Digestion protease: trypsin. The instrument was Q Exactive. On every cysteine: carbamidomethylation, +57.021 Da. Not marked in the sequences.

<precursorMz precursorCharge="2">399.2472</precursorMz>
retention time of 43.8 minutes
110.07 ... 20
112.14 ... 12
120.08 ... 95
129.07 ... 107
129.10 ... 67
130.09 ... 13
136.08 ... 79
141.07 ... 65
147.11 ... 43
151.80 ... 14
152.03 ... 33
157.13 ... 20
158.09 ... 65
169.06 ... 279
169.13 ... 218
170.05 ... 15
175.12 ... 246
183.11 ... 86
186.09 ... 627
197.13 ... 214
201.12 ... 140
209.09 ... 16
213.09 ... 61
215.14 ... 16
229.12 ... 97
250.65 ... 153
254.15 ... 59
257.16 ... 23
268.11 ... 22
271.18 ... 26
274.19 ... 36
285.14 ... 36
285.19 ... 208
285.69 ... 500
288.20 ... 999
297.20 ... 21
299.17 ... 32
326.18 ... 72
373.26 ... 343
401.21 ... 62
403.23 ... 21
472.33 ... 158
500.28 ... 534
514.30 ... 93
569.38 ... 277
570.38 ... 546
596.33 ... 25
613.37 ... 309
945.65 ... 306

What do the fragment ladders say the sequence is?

Converting the precursor at m/z 399.2472 (2+) to neutral mass gives 796.480 Da.

y ions: C-terminus first, starting mass water plus a proton (19.018):
y1 175.12: +156.10 = R
y2 274.19: +99.07 = V
y3 373.26: +99.07 = V
y4 472.33: +99.07 = V
y5 569.38: +97.05 = P
Delta mass, final y ion to intact peptide (MH+): 228.11 = maybe D + L/I, or E + V, or M + P; order not shown

The steps fix <228.11>PVVVR, where a mass stands for residues that they leave open.

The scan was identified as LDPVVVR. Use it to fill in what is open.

LD accounts for the 228.11 gap (calc. 228.111).
The whole peptide comes to 796.481 Da, against 796.480 measured.

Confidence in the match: 0.98
Identified fragments: y1 (175.12), y2 (274.19), y3 (373.26), y4 (472.33), y5 (569.38), y5(2+) (285.19), b2 (229.12), y1-NH3 (158.09), y2-NH3 (257.16), a2 (201.12)